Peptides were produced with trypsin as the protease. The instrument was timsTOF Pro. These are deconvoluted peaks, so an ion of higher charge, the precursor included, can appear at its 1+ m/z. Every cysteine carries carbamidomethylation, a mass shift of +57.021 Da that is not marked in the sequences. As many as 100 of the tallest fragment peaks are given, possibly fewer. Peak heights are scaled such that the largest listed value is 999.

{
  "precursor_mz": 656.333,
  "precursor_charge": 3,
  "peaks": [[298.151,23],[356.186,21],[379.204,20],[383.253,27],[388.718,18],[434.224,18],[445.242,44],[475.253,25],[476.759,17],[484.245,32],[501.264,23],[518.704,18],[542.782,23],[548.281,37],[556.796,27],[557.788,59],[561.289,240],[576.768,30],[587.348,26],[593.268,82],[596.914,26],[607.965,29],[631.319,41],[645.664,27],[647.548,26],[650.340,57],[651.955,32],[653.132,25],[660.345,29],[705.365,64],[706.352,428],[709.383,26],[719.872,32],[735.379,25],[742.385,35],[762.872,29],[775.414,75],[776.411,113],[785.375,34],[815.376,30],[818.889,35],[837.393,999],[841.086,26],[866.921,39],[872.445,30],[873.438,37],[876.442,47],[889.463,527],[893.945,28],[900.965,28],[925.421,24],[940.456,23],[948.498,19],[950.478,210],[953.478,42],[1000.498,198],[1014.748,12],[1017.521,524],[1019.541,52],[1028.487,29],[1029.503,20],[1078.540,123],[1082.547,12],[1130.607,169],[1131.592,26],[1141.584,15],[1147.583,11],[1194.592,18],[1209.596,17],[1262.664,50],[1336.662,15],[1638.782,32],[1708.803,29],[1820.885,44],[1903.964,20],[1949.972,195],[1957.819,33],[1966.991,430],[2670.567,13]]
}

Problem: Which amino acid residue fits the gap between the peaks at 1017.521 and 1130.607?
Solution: The spacing of 113.086 matches leucine or isoleucine (L/I), whose residue mass is 113.084.

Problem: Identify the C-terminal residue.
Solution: That is lysine (K).

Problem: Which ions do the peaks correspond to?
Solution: 561.29 [y5], 775.41 [y6], 889.46 [y7], 445.24 [y7^2], 1017.52 [y8], 1130.61 [y9], 631.32 [y10^2], 593.27 [b4], 706.35 [b5], 837.39 [b6], 950.48 [b7], 1078.54 [b8], 818.89 [b12^2], 1820.89 [b14], 379.20 [y6-H2O^2], 872.45 [y7-NH3], 1000.50 [y8-NH3], 556.80 [y9-H2O^2], 298.15 [b2-NH3], 866.92 [b13-NH3^2], 650.34 [p-H2O^3], 1966.99 [p]

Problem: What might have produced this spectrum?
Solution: KWYDLMIQNK[hydroxyisobutyryl]DDLAK
Probability correct: 90%
Other candidates: none

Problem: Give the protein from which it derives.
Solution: Succinate-semialdehyde dehydrogenase, mitochondrial (Aldh5a1, Q8BWF0), residues 114 to 128.

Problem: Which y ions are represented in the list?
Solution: y5, y6, y7, y8, y9 and y10.

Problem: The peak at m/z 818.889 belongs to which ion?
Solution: The annotation at m/z 818.889 is b12^2, which stands for the first 12 residues (KWYDLMIQNKDD), charge 2+.